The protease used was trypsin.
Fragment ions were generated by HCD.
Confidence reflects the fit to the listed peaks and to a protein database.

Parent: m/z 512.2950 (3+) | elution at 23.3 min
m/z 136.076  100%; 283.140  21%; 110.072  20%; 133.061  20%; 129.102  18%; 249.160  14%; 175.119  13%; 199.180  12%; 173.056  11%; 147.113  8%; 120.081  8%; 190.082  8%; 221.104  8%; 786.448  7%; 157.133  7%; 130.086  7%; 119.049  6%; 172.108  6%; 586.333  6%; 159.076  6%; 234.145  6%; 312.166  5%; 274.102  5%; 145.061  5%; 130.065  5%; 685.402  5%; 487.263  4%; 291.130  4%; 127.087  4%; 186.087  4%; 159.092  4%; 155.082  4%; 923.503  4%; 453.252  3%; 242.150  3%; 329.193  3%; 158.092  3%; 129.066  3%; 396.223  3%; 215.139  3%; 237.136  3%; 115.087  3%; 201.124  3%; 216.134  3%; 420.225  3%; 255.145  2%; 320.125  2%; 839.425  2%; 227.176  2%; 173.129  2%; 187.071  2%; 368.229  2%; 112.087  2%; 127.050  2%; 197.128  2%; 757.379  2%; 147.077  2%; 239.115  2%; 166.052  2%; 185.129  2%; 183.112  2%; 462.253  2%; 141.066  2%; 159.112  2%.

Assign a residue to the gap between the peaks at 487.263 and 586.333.
They sit 99.070 apart, and that matches valine (V) (residue mass 99.068).

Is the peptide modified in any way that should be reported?
Modifications to report: none.

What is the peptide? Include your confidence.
{"ILQTGVHTVVGTPGR": "secure, 99%"}

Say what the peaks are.
m/z 110.072: imm H
m/z 112.087: imm R-NH3
m/z 158.092: y1-NH3+
m/z 175.119: y1+
m/z 199.180: a2+
m/z 227.176: b2+
m/z 312.166: y3-NH3+
m/z 329.193: y3+
m/z 453.252: y9-H2O++
m/z 462.253: y9++
m/z 487.263: y5+
m/z 586.333: y6+
m/z 685.402: y7+
m/z 786.448: y8+
m/z 923.503: y9+

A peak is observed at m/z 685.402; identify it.
Identity of m/z 685.402: y7+ - the last 7 residues (VVGTPGR), charge 1+.